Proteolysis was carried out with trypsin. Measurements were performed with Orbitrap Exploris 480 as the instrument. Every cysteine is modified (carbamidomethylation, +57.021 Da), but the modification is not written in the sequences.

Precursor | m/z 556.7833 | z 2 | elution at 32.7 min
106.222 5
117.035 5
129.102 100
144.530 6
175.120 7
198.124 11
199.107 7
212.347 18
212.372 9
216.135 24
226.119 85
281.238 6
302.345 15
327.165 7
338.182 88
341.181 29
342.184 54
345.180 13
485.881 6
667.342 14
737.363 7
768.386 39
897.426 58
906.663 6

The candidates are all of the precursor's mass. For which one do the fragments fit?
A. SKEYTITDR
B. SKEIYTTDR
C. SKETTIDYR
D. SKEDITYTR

C, peptide SKETTIDYR. Count the b and y ions that match: 5 for A, 5 for B, 7 for C and 5 for D.

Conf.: almost certain
Interpreted peaks:
  338.182 y(2)
  897.426 y(7)
  768.386 y(6)
  216.135 b(2)
  667.342 y(5)
  345.180 b(3)
  198.124 b(2)-18
  327.165 b(3)-18
  175.120 y(1)
  199.107 b(2)-17